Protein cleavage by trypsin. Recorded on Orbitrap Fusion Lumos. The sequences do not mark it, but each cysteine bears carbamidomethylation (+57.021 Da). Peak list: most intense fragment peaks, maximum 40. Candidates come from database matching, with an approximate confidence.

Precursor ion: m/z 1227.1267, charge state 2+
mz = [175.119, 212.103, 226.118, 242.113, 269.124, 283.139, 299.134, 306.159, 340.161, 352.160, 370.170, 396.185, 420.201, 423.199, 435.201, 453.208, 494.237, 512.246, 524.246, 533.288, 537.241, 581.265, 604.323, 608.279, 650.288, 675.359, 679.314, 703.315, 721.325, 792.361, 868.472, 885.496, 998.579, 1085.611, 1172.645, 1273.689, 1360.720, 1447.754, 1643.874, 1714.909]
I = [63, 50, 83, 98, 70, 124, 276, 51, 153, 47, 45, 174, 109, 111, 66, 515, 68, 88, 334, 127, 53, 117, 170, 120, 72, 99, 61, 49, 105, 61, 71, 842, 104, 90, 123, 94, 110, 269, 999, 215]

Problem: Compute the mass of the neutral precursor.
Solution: Mass (neutral) 2452.239 Da, computed as (m/z − 1.00728) × 2.

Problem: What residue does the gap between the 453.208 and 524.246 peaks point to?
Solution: A gap of 71.038 fits alanine (A), residue mass 71.037.

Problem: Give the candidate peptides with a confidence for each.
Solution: {"(ac)-AAGGPGAGSAAPVSSTSSLPLAALNMR": 0.99}

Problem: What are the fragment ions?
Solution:
ion	m/z
y1	175.119
int(GGP)	212.103
int(PGA)	226.118
b3	242.113
int(GGPG)	269.124
int(AGGP)	283.139
b4	299.134
y2	306.159
int(PGAGS)	370.170
b5	396.185
y3	420.201
b6-H2O	435.201
b6	453.208
b7	524.246
y4	533.288
b8	581.265
y5	604.323
b9-H2O	650.288
y6	675.359
b10-H2O	721.325
b11-H2O	792.361
y8-NH3	868.472
y8	885.496
y9	998.579
y10	1085.611
y11	1172.645
y12	1273.689
y13	1360.720
y14	1447.754
y16	1643.874
y17	1714.909

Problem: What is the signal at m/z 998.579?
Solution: m/z 998.579 is labelled y9, which refers to the last 9 residues (LPLAALNMR), charge 1+.

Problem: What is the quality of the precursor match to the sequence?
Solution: The calculated m/z equals 1227.1263; accordingly, the error equals +0.3 ppm.

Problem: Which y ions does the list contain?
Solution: y1, y2, y3, y4, y5, y6, y8, y9, y10, y11, y12, y13, y14, y16 and y17.